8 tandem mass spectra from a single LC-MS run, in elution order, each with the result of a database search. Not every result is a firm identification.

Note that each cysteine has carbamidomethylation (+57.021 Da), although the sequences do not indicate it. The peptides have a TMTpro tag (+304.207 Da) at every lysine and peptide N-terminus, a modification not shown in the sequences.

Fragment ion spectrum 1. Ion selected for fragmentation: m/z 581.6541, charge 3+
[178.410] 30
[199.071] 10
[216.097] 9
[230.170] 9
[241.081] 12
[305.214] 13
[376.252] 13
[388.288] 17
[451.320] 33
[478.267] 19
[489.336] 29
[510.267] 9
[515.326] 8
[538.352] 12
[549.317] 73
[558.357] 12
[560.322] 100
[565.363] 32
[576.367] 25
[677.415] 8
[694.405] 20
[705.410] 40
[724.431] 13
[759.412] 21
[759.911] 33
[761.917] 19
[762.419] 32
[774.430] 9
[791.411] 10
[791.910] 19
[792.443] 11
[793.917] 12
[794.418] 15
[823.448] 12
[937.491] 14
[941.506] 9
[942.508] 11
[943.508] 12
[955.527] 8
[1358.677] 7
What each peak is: 451.320 is y1 +K | 565.363 is y2 +N | 694.405 is y3 +E | 823.448 is y4 +E | 376.252 is b1 +A | 489.336 is b2 +L | 576.367 is b3 +S | 705.410 is b4 +E | 792.443 is b5 +S | 558.357 is b3-H2O | 774.430 is b5-H2O | 677.415 is a4 | 305.214 is tag ion
Best candidate: ALSESQEENK
Assignment confidence: 99%
Alternatives: none close

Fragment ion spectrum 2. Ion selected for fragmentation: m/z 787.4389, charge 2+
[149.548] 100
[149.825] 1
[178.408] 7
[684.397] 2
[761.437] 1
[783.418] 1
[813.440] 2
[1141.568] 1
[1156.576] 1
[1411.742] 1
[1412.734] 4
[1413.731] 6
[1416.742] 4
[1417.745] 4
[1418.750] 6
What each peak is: 813.440 is y4 | 1156.576 is y7 +VED | 761.437 is b4
Best candidate: IVEDEPNK + a sodium ion in place of a proton (+21.982 Da) (site open)
Assignment confidence: 40%
Alternatives: none close

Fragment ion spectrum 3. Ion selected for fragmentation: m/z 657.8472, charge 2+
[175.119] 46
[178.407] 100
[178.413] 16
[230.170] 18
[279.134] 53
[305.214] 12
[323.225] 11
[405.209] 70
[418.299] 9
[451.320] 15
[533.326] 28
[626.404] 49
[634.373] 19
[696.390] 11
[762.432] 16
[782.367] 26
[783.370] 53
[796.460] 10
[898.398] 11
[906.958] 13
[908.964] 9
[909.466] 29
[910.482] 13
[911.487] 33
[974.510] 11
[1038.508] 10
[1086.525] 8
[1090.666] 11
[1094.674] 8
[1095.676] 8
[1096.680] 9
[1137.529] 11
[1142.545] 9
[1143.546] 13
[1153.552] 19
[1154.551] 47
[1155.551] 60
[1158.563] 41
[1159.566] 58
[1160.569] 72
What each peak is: 175.119 is y1 +R | 405.209 is y3 +TE | 782.367 is y6 +YVD | 418.299 is b1 +L | 533.326 is b2 +D | 696.390 is b3 +Y | 910.482 is b5 +VD | 305.214 is tag ion
Best candidate: LDYVDTER
Assignment confidence: 95%
Alternatives: none close

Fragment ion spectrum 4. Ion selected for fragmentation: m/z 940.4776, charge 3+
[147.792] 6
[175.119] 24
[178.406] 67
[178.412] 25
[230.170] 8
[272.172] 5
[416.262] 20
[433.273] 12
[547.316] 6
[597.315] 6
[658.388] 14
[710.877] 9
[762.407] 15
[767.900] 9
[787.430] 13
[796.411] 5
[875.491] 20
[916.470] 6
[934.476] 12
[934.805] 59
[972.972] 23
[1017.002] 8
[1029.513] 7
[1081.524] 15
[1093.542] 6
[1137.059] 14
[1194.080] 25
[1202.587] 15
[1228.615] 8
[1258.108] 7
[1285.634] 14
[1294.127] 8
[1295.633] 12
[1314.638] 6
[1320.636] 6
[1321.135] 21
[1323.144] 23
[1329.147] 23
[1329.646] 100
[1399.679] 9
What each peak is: -
Best candidate: not identified

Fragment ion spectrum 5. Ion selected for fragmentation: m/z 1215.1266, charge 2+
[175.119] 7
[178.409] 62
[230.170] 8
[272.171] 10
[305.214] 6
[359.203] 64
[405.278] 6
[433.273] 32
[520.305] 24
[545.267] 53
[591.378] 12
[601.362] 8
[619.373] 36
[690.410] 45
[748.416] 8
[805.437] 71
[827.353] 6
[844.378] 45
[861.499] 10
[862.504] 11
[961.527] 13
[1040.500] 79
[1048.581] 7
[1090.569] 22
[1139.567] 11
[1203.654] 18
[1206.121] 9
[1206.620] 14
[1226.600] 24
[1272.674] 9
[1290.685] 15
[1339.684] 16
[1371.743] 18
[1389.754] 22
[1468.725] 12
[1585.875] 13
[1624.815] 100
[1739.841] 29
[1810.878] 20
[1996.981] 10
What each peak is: 175.119 is y1 +R | 272.171 is y2 +P | 359.203 is y3 +S | 545.267 is y5 +AD | 844.378 is y8 +PSD | 1040.500 is y10 +PV | 1139.567 is y11 +V | 1226.600 is y12 +S | 1339.684 is y13 +I | 1468.725 is y14 +E | 1624.815 is y16 +GV | 1739.841 is y17 +N[+0.9840] | 1810.878 is y18 +A | 1996.981 is y20 +SV | 433.273 is b1 +Q | 520.305 is b2 +S | 619.373 is b3 +V | 690.410 is b4 +A | 805.437 is b5 +N[+0.9840] | 961.527 is b7 +GV | 1090.569 is b8 +E | 1203.654 is b9 +I | 1290.685 is b10 +S | 1389.754 is b11 +V | 1585.875 is b13 +PV | 827.353 is y8-NH3 | 601.362 is b3-H2O | 1272.674 is b10-H2O | 1371.743 is b11-H2O | 405.278 is a1 | 591.378 is a3 | 1206.121 is precursor-H2O^2 | 1206.620 is precursor-NH3^2 | 305.214 is tag ion
Best candidate: QSVAN[+0.9840]GVEISVPVPSDADSPR
Assignment confidence: 99%
Alternatives: none close

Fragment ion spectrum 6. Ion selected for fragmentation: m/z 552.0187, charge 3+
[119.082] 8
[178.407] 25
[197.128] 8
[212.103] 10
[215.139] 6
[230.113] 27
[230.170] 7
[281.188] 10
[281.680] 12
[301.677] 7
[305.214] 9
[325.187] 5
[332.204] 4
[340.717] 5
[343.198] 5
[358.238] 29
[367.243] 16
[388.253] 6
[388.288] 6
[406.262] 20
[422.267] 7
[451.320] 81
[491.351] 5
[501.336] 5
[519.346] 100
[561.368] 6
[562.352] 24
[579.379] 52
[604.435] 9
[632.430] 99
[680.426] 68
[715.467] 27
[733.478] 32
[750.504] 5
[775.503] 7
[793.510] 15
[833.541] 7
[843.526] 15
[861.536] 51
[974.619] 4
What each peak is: 451.320 is y1 +K | 579.379 is y2 +Q | 680.426 is y3 +T | 340.717 is y3^2 | 793.510 is y4 +L | 406.262 is b1 +T | 519.346 is b2 +L | 632.430 is b3 +I | 733.478 is b4 +T | 861.536 is b5 +Q | 974.619 is b6 +L | 561.368 is y2-H2O | 562.352 is y2-NH3 | 281.680 is y2-NH3^2 | 332.204 is y3-NH3^2 | 775.503 is y4-H2O | 388.253 is y4-H2O^2 | 501.336 is b2-H2O | 715.467 is b4-H2O | 843.526 is b5-H2O | 491.351 is a2 | 604.435 is a3 | 833.541 is a5 | 197.128 is internal-IT-H2O | 212.103 is internal-TQ-H2O | 215.139 is internal-IT | 230.113 is internal-TQ | 325.187 is internal-ITQ-H2O | 343.198 is internal-ITQ | 305.214 is tag ion
Best candidate: TLITQLTQK
Assignment confidence: 99%
Alternatives: none close

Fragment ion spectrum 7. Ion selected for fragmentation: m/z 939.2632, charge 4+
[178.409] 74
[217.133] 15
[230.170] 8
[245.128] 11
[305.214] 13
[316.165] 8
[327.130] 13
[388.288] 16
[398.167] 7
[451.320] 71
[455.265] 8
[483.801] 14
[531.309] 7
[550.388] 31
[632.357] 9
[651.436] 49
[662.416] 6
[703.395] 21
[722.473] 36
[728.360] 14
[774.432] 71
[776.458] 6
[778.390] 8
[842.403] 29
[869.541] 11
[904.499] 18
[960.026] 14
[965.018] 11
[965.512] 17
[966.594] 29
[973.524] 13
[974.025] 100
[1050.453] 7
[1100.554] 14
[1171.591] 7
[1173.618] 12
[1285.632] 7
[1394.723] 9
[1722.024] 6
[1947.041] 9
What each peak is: 451.320 is y1 +K | 550.388 is y2 +V | 651.436 is y3 +T | 722.473 is y4 +A | 869.541 is y5 +F | 966.594 is y6 +P | 483.801 is y6^2 | 904.499 is y14^2 | 531.309 is b2 +PE | 632.357 is b3 +T | 703.395 is b4 +A | 774.432 is b5 +A | 1100.554 is b8 +PND | 1171.591 is b9 +A | 1285.632 is b10 +N | 1947.041 is b14 | 974.025 is b14^2 | 1394.723 is b22^2 | 965.018 is b14-H2O^2 | 965.512 is b14-NH3^2 | 217.133 is internal-PF-CO | 245.128 is internal-PF | 316.165 is internal-PFA | 327.130 is internal-PND | 398.167 is internal-APND | 455.265 is internal-PPFL | 662.416 is internal-GTAK | 305.214 is tag ion
Best candidate: PETAAPNDANGTAKPPFLSGENPFATVK
Assignment confidence: 99%
Alternatives: none close

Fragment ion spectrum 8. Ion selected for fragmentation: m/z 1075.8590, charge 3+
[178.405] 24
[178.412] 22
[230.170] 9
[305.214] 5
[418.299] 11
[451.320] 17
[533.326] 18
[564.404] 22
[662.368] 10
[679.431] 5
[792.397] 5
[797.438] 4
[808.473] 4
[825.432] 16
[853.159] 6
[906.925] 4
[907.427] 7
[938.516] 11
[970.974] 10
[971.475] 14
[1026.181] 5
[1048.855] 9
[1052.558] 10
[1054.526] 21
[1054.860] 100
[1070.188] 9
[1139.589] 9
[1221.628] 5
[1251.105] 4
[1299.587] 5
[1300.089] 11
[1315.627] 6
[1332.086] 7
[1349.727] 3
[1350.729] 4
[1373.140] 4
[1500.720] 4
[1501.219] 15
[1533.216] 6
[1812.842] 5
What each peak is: 451.320 is y1 +K | 564.404 is y2 +I | 679.431 is y3 +D | 808.473 is y4 +E | 418.299 is b1 +L | 533.326 is b2 +D | 662.368 is b3 +E | 825.432 is b4 +Y | 938.516 is b5 +L | 1052.558 is b6 +N | 1139.589 is b7 +S | 1349.727 is b9 +PL | 1221.628 is y8-CH4SO | 1812.842 is y13-CH4SO | 797.438 is a4 | 1054.526 is precursor-CH4SO^3 | 1070.188 is precursor-NH3^3 | 305.214 is tag ion | 1350.729 is b9 M+1
Best candidate: LDEYLNSPLPDEIDENSM[+15.9949]EDIK plus a sodium ion in place of a proton (+21.982 Da), site not determined
Assignment confidence: 90%
Alternatives: none close

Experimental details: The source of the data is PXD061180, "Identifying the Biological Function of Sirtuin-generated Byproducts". The specimen is from Homo sapiens. The study asks whether O-acetyl-ADP-ribose, a byproduct of sirtuin deacetylation, and related metabolites bind proteins. HCT116 cell lysates were treated with water or each metabolite, heated over a temperature gradient, and the soluble proteome was quantified in one TMTpro multiplex using a proteome integral solubility (PISA) assay. The runs are basic reversed-phase fractions of that single multiplex. The sample: strain: HCT116; material: cell lysate; extract: soluble fraction after 48-58 °C heat gradient; multiplexed treatments: water control, O-acetyl-ADP-ribose, ADP-ribose, nicotinamide, NAD, AMP (1 mM each). Enzyme: trypsin. Instrument: Orbitrap Fusion Lumos (fragmentation by HCD).